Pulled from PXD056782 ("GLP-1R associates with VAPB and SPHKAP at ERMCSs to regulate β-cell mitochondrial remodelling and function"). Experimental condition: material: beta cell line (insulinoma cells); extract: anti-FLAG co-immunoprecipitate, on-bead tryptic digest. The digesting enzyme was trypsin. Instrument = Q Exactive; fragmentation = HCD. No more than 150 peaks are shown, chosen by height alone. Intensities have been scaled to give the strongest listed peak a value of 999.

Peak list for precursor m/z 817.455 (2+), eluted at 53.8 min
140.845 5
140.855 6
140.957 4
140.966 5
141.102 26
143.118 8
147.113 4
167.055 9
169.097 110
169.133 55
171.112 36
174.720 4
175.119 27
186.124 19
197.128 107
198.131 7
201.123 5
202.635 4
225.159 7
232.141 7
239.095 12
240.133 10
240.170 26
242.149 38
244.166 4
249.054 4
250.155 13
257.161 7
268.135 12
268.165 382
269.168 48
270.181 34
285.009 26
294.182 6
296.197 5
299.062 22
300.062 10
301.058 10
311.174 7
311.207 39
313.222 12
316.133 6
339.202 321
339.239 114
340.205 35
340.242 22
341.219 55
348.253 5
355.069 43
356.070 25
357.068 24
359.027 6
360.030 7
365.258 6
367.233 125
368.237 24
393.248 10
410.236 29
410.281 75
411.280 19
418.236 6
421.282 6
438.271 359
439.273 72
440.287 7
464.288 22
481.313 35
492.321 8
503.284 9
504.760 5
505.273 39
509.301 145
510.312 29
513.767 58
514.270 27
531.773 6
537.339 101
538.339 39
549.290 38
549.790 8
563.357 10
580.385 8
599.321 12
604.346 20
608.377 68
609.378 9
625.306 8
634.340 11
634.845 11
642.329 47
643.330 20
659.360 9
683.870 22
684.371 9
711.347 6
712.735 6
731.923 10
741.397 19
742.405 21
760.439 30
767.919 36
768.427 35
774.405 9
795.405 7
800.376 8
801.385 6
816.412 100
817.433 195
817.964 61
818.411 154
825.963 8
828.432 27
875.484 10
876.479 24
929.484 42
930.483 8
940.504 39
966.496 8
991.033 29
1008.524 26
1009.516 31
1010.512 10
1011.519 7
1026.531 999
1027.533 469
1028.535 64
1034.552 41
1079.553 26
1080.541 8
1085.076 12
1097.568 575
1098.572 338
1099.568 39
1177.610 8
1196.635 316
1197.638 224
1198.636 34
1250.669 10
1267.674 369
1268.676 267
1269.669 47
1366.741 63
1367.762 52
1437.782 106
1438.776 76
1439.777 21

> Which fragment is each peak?
175.12 (y1) | 232.14 (y2) | 418.24 (y4) | 505.27 (y5) | 642.33 (y6) | 741.40 (y7) | 828.43 (y8) | 929.48 (y9) | 1026.53 (y10) | 513.77 (y10++) | 1097.57 (y11) | 549.29 (y11++) | 1196.64 (y12) | 1267.67 (y13) | 634.34 (y13++) | 1366.74 (y14) | 683.87 (y14++) | 1437.78 (y15) | 767.92 (y16++) | 197.13 (b2) | 268.17 (b3) | 367.23 (b4) | 438.27 (b5) | 537.34 (b6) | 608.38 (b7) | 625.31 (y6-NH3) | 1008.52 (y10-H2O) | 504.76 (y10-H2O++) | 1079.55 (y11-H2O) | 1080.54 (y11-NH3) | 250.16 (b3-H2O) | 169.13 (a2) | 240.17 (a3) | 339.24 (a4) | 580.39 (a7) | 141.10 (internal-PA-CO) | 143.12 (internal-AV-CO) | 169.10 (internal-PA) | 171.11 (internal-AV) | 242.15 (internal-AVA) | 270.18 (internal-VAV) | 339.20 (internal-PAVA) | 341.22 (internal-AVAV) | 198.13 (b2 isotope) | 269.17 (b3 isotope) | 340.21 (internal-PAVA isotope) | 340.24 (a4 isotope) | 368.24 (b4 isotope) | 439.27 (b5 isotope) | 514.27 (y10++ isotope) | 538.34 (b6 isotope) | 549.79 (y11++ isotope) | 609.38 (b7 isotope) | 634.85 (y13++ isotope) | 643.33 (y6 isotope) | 684.37 (y14++ isotope) | 768.43 (y16++ isotope) | 930.48 (y9 isotope) | 1027.53 (y10 isotope) | 1028.54 (y10 2nd isotope) | 1098.57 (y11 isotope) | 1099.57 (y11 2nd isotope) | 1197.64 (y12 isotope) | 1198.64 (y12 2nd isotope) | 1268.68 (y13 isotope) | 1269.67 (y13 2nd isotope) | 1438.78 (y15 isotope) | 1439.78 (y15 2nd isotope)

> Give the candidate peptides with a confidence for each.
VPAVAVAPTSVHSSVGR
Conf.: 99%